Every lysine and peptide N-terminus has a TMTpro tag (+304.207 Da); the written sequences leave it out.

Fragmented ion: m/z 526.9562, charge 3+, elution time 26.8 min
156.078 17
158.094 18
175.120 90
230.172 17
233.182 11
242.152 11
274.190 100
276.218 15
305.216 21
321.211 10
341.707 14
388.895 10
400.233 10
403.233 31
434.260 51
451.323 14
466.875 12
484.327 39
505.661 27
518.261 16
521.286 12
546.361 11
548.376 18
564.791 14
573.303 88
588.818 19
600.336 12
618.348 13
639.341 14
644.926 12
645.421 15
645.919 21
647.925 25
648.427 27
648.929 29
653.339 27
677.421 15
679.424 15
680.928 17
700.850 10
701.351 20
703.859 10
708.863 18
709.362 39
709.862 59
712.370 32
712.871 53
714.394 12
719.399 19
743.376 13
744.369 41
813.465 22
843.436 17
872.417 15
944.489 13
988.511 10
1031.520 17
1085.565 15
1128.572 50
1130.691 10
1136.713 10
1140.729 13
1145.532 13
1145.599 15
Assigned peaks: 274.190 (y2), 175.120 (y1), 573.303 (y10(2+)), 434.260 (b1), 1128.572 (y10-17), 744.369 (y6-17), 403.233 (y3), 653.339 (b9(2+)), 305.216 (cleaved tag), 719.399 (b4), 588.818 (b8(2+)), 158.094 (y1-17), 843.436 (y7-17), 1031.520 (y9-17), 518.261 (y4), 1145.599 (y10), 564.791 (y10-17(2+)), 944.489 (y8-17), 618.348 (b3), 600.336 (b3-18), 521.286 (prec-17(3+))
Call: EPSTVSRDEVR
Assignment confidence: 99%
PTMs: only the fixed ones
Mass error: +8.5 ppm
Matched intensity: 46%
Protein: Microtubule-associated protein 2 (Map2, P20357)
Organism: Mus musculus
Residues the ladder does not order: P2-S3, V5-R7

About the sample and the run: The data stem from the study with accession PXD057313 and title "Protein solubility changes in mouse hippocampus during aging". The sample derives from Mus musculus. Sample details: run type: fraction series; material: hippocampus; fraction: 15. For digestion, trypsin was used. Acquired on Orbitrap Exploris 480 with HCD.